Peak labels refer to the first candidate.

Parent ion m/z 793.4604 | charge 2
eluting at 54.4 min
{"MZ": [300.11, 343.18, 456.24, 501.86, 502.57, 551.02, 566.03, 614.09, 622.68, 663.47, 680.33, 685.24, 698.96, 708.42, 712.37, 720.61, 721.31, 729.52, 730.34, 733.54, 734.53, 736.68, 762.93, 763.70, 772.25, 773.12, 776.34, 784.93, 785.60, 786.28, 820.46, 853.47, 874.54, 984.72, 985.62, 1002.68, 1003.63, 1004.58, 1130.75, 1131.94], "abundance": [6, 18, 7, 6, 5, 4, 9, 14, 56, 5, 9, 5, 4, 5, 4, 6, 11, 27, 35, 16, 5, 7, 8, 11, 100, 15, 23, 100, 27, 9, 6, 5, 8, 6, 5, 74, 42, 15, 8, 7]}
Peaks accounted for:
  733.54 y6
  1002.68 y9 +PGD
  501.86 y9²⁺
  1130.75 y10 +K
  566.03 y10²⁺
  622.68 y11²⁺ +L
  680.33 y12²⁺ +D
  736.68 y13²⁺ +L
  343.18 b3 +[+43.0058]-ALD
  456.24 b4 +L
  853.47 b8
  984.72 y9-H2O
  663.47 b6-H2O
  784.93 parent-H2O²⁺
  734.53 y6 iso1
  1003.63 y9 iso1
  1131.94 y10 iso1
Putative IDs: {"[+43.0058]-ALDLKPGDRVLFAK": 0.85}
Monoisotopic mass: 1584.8988 Da
Cleavages seen: 6 of 13
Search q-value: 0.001
Order not shown by the fragments: P6-D8, R9-K14

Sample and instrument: Species: Acidithiobacillus caldus. Sample details: strain: DSM 8584; genome: GCF_000175575.2; setting: axenic continuous culture, 38 °C; medium: Mackintosh basal salt medium with 5 mM potassium tetrathionate, pH 2.0. The proteins were cleaved with trypsin. Spectra from LTQ Orbitrap Elite, fragmentation method CID. Expect fragment mass errors of up to 0.5 m/z.